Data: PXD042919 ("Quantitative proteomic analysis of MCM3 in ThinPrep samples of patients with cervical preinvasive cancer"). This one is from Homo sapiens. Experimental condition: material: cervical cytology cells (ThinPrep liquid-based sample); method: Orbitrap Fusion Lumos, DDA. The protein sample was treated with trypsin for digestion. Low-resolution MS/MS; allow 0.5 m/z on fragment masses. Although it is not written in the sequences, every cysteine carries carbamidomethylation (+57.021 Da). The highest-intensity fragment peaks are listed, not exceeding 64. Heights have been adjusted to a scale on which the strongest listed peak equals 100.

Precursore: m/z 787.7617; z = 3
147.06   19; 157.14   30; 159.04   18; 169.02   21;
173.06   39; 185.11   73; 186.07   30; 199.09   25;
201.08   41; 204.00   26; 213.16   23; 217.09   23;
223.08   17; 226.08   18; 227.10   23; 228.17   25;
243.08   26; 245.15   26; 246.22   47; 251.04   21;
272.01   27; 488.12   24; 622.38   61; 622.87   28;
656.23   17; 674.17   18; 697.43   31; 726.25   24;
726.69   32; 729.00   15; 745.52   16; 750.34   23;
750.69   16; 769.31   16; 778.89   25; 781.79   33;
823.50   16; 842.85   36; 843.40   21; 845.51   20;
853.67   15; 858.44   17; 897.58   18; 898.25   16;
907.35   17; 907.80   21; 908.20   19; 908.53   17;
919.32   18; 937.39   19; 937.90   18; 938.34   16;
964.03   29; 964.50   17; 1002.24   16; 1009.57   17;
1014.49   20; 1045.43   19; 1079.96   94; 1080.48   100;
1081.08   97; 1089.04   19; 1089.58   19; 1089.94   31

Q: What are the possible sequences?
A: LASYLEKVRALEEANADLEVK
Chance of being right: 99%
Other contenders: none close

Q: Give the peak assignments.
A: 147.06 [y1], 246.22 [y2], 488.12 [y4], 674.17 [y6], 842.85 [y15^2], 907.80 [y16^2], 964.03 [y17^2], 1045.43 [y18^2], 697.43 [y18^3], 1089.04 [y19^2], 726.69 [y19^3], 750.34 [y20^3], 185.11 [b2], 272.01 [b3], 622.87 [b11^2], 937.39 [b17^2], 228.17 [y2-18], 656.23 [y6-18], 157.14 [a2], 781.79 [p-18^3]